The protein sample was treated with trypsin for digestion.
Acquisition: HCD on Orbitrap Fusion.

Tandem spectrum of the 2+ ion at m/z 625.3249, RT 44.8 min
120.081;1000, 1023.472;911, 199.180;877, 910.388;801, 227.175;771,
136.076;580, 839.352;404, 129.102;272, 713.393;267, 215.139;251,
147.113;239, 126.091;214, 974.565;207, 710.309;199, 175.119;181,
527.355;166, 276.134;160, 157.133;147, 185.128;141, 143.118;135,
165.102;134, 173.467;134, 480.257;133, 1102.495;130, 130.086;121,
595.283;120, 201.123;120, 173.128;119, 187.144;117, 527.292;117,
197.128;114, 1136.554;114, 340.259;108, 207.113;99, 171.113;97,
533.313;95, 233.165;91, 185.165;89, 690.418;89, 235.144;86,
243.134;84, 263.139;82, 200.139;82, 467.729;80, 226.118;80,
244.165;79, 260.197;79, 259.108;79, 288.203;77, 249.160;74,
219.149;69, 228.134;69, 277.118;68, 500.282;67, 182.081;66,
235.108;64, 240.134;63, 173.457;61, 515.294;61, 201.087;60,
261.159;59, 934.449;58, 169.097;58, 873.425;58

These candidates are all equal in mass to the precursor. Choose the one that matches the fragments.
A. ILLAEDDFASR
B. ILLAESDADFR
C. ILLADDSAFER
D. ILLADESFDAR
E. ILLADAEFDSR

The answer is ILLAEDDFASR, option A. Counting the matched b and y ions gives 10 for A, 8 for B, 7 for C, 8 for D and 7 for E.

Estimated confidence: high, 99%
Labelled peaks: 120.08 F immonium, 157.13 internal LA-CO, 175.12 y1, 185.13 internal LA, 199.18 a2, 201.09 internal AE, 227.18 b2, 340.26 b3, 480.26 y4, 595.28 y5, 710.31 y6, 839.35 y7, 910.39 y8, 1023.47 y9, 1136.55 y10